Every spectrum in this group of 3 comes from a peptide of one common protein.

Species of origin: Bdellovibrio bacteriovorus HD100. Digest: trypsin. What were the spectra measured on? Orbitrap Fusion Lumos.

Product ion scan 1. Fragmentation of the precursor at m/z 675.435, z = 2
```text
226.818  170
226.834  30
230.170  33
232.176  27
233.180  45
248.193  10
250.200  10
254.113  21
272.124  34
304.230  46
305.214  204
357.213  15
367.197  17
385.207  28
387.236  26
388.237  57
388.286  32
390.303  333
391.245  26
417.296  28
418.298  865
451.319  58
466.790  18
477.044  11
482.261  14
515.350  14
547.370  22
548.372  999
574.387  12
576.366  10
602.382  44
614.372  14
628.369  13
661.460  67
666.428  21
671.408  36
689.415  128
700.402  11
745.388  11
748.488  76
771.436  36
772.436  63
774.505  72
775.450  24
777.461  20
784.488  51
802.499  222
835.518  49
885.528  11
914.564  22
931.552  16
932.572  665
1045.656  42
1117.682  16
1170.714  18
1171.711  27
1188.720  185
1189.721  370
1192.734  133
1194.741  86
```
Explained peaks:
m/z 254.113: internal PSS-H2O
m/z 272.124: internal PSS
m/z 305.214: whole tag
m/z 385.207: internal PSSL
m/z 390.303: a1
m/z 418.298: b1
m/z 451.319: y1
m/z 466.790: y6++
m/z 482.261: internal PSSLP
m/z 515.350: b2
m/z 548.372: y2
m/z 574.387: a3
m/z 602.382: b3
m/z 661.460: y3
m/z 666.428: precursor-H2O++
m/z 671.408: b4-H2O
m/z 689.415: b4
m/z 748.488: y4
m/z 774.505: a5
m/z 784.488: b5-H2O
m/z 802.499: b5
m/z 835.518: y5
m/z 914.564: y6-H2O
m/z 932.572: y6
Best candidate: (tmtpro)-LPSSLPK(tmtpro) - near certain

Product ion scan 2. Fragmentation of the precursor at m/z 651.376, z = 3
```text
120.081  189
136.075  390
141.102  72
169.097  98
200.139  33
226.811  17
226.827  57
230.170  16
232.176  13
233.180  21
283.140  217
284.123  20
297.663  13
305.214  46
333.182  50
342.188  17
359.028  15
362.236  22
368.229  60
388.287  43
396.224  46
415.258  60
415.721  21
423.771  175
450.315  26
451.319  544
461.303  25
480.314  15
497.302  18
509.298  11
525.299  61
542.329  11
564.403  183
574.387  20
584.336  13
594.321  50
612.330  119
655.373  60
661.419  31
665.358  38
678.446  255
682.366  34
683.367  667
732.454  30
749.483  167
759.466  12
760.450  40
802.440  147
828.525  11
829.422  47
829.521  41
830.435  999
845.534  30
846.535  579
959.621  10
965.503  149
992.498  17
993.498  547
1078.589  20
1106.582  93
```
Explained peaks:
m/z 120.081: imm(F)
m/z 136.075: imm(Y)
m/z 141.102: internal PA-CO
m/z 169.097: internal PA
m/z 283.140: internal PAN
m/z 305.214: whole tag
m/z 362.236: b1
m/z 396.224: internal IPAN
m/z 415.258: y5-NH3++
m/z 423.771: y5++
m/z 451.319: y1
m/z 480.314: y6++
m/z 497.302: a2
m/z 525.299: b2
m/z 564.403: y2
m/z 584.336: a3
m/z 594.321: b3-H2O
m/z 612.330: b3
m/z 655.373: a4
m/z 661.419: y3-NH3
m/z 665.358: b4-H2O
m/z 678.446: y3
m/z 683.367: b4
m/z 732.454: y4-NH3
m/z 749.483: y4
m/z 802.440: a5
m/z 830.435: b5
m/z 846.535: y5
m/z 959.621: y6
m/z 965.503: a6
m/z 993.498: b6
m/z 1078.589: a7
m/z 1106.582: b7
Best candidate: (tmtpro)-GYSAFYIPANIK(tmtpro) - near certain

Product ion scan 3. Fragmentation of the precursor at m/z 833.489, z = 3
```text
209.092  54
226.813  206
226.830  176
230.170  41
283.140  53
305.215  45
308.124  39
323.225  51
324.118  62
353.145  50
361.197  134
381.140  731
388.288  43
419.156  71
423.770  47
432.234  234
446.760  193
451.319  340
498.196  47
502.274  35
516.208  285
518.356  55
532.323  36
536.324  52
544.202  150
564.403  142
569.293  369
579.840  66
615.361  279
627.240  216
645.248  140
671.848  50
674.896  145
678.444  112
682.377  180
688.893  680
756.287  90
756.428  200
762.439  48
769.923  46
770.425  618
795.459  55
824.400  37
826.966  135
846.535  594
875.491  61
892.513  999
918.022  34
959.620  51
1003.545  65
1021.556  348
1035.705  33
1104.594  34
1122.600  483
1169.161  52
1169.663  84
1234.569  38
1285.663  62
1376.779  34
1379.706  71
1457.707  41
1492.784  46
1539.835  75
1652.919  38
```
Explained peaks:
m/z 283.140: internal PAN
m/z 305.215: whole tag
m/z 308.124: internal GYS
m/z 423.770: y5++
m/z 451.319: y1
m/z 536.324: b4++
m/z 564.403: y2
m/z 579.840: b5++
m/z 615.361: b6++
m/z 678.444: y3
m/z 688.893: b7++
m/z 770.425: b8++
m/z 826.966: b9++
m/z 846.535: y5
m/z 875.491: b10++
m/z 959.620: y6
m/z 1376.779: b7
m/z 1539.835: b8
m/z 1652.919: b9
Best candidate: (tmtpro)-NK(tmtpro)GYSAFYIPANIK(tmtpro) - near certain

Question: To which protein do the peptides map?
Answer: A rare lipoprotein A (rlpA, Q6MI39).

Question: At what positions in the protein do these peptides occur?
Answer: LPSSLPK (182-188), NKGYSAFYIPANIK (220-233), GYSAFYIPANIK (222-233).

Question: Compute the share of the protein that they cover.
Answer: Sequence coverage: 21/274 residues, 8%.